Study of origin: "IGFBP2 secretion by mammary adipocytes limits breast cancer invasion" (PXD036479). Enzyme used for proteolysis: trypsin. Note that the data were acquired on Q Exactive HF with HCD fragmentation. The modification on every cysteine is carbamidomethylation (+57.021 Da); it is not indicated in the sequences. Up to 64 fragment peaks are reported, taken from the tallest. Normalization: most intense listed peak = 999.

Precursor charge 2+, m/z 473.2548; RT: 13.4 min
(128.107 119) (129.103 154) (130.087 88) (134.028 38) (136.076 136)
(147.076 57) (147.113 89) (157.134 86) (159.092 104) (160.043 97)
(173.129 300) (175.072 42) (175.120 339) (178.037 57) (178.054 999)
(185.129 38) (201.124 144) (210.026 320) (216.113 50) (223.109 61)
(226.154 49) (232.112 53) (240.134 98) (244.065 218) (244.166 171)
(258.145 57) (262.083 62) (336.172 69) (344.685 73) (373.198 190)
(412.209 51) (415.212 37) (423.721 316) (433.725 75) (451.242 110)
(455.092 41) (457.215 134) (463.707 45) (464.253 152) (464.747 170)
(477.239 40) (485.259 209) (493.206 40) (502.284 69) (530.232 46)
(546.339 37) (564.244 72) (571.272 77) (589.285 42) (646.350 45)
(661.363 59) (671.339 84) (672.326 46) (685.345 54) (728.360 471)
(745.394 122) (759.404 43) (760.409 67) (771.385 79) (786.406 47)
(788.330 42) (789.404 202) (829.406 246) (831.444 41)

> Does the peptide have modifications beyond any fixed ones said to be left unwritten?
Nope.

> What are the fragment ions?
175.12 y1 | 502.28 y4 | 344.69 y5++ | 745.39 y6 | 373.20 y6++ | 423.72 y7++ | 201.12 b2 | 258.15 b3 | 771.39 b7 | 485.26 y4-NH3 | 671.34 y5-NH3 | 336.17 y5-NH3++ | 728.36 y6-NH3 | 829.41 y7-NH3 | 415.21 y7-NH3++ | 240.13 b3-H2O | 173.13 a2 | 464.25 p-H2O++ | 464.75 p-NH3++ | 159.09 imm(W)

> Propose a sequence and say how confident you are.
VTGWGNRR
Conf.: 98%

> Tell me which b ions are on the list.
b2, b3 and b7.